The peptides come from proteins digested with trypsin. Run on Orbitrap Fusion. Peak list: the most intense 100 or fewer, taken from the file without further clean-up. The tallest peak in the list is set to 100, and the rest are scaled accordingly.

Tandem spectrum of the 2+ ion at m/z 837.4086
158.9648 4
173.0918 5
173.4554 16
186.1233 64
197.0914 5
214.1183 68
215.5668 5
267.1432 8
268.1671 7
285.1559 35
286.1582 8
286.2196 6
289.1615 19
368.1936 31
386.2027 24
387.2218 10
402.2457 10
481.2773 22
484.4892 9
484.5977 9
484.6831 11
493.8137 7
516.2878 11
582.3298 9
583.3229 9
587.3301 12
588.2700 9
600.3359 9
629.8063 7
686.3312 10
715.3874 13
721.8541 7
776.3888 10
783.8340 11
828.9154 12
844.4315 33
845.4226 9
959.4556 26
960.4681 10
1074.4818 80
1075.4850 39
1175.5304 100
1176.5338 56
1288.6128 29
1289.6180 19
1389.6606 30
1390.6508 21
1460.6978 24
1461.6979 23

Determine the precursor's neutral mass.
Multiplying (m/z − 1.00728) by 2 gives a neutral mass of 1672.803 Da.

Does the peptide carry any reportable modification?
Yes, modified as follows: deamidation on N7.

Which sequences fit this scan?
NVATLTN[Deamidated]DEQANINR
Certainty: confident, 99%

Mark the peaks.
| m/z | ion |
|---|---|
| 289.1615 | y_2 +NR |
| 402.2457 | y_3 +I |
| 516.2878 | y_4 +N |
| 587.3301 | y_5 +A |
| 715.3874 | y_6 +Q |
| 844.4315 | y_7 +E |
| 959.4556 | y_8 +D |
| 1074.4818 | y_9 +N[Deamidated] |
| 1175.5304 | y_10 +T |
| 588.2700 | y_10²⁺ |
| 1288.6128 | y_11 +L |
| 1389.6606 | y_12 +T |
| 1460.6978 | y_13 +A |
| 214.1183 | b_2 +NV |
| 285.1559 | b_3 +A |
| 386.2027 | b_4 +T |
| 600.3359 | b_6 +LT |
| 686.3312 | y_12-H2O²⁺ |
| 721.8541 | y_13-H2O²⁺ |
| 197.0914 | b_2-NH3 |
| 267.1432 | b_3-H2O |
| 368.1936 | b_4-H2O |
| 481.2773 | b_5-H2O |
| 582.3298 | b_6-H2O |
| 186.1233 | a_2 |
| 173.0918 | internal AT |
| 387.2218 | internal ATLT |
| 286.1582 | b_3 M+1 |
| 1075.4850 | y_9 M+1 |
| 1176.5338 | y_10 M+1 |
| 1289.6180 | y_11 M+1 |
| 1461.6979 | y_13 M+1 |